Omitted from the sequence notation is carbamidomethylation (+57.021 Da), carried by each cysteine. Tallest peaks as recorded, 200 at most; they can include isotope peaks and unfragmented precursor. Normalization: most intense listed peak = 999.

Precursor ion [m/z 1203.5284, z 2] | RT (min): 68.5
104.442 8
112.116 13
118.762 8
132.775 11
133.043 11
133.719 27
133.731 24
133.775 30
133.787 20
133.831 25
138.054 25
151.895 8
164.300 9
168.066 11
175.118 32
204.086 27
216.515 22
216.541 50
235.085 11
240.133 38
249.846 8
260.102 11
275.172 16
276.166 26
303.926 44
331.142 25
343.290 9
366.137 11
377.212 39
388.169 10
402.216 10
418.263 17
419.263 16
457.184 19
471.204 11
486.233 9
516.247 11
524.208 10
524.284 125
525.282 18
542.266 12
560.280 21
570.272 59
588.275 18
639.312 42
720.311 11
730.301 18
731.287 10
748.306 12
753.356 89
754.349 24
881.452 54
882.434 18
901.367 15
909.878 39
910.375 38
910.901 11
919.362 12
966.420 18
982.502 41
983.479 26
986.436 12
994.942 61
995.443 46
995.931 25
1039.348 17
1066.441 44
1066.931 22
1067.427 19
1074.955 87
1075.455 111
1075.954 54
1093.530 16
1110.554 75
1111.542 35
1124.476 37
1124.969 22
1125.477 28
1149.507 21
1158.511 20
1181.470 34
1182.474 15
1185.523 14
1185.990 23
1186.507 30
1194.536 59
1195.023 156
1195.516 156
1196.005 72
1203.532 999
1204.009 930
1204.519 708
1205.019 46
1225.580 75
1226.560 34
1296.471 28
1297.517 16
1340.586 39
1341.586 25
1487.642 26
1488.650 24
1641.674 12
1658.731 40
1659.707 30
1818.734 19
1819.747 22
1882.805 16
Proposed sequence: GTVCGLCGNFDDQTKNDFTTR 0.99
PTMs: only the fixed ones; Elemental formula: C98H152N30O37S2; Precursor error: +1.9 ppm; Intensity explained: 36%; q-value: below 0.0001; Residues whose order the peaks leave open: G1-T2, G8-N9
Assigned peaks:
133.043	Imm-C(cam)
175.118	y1+
240.133	b3-H2O+
276.166	y2+
331.142	int CGL
377.212	y3+
457.184	b5-H2O+
524.284	y4+
560.280	a6+
570.272	b6-H2O+
588.275	b6+
639.312	y5+
720.311	a7+
730.301	b7-H2O+
748.306	b7+
753.356	y6+
881.452	y7+
901.367	b9-H2O+
909.878	y15++
910.375	y15++ isotope
919.362	b9+
966.420	y16++
982.502	y8+
986.436	y17-NH3++
994.942	y17++
995.443	y17++ isotope
1066.441	b10+
1074.955	y18++
1075.455	y18++ isotope
1075.954	y18++ 2nd isotope
1093.530	y9-NH3+
1110.554	y9+
1124.476	y19++
1124.969	y19++ isotope
1125.477	y19++ 2nd isotope
1181.470	b11+
1182.474	b11+ isotope
1194.536	parent-H2O++
1195.023	parent-NH3++
1195.516	parent-NH3++ isotope
1225.580	y10+
1296.471	b12+
1340.586	y11+
1341.586	y11+ isotope
1658.731	y14+
1818.734	y15+
1819.747	y15+ isotope
1882.805	b17+

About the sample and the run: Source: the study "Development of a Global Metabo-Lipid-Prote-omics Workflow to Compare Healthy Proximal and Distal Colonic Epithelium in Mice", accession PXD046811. Sample: Mus musculus. Digest: trypsin. Spectra from Q Exactive HF-X, fragmentation method HCD.